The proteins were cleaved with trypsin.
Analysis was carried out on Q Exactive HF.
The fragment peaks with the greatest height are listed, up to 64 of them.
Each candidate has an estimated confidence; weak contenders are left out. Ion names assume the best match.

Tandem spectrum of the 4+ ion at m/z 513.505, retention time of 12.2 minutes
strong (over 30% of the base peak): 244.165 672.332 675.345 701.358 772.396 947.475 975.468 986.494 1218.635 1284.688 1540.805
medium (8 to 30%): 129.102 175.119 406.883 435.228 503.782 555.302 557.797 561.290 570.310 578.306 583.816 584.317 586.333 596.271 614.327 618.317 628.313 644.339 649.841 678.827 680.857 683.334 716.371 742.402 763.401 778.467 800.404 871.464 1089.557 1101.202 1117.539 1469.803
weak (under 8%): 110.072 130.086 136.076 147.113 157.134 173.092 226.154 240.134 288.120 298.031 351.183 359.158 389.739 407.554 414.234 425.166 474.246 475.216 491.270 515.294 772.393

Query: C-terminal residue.
It is lysine (K).

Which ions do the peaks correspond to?
110.072 H immonium, 129.102 y1-H2O, 130.086 y1-NH3, 147.113 y1, 173.092 b2, 226.154 y2-H2O, 240.134 AAP internal, 244.165 y2, 288.120 b3, 359.158 b4, 406.883 y11+++, 503.782 y9++, 555.302 PRPGF internal, 561.290 y10++, 680.857 y13++, 716.371 y14++, 975.468 y20++, 1218.635 y11

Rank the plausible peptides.
  TADASSSAAAPDAPRPGFHPK | 99%

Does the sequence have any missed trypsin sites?
The peptide contains none.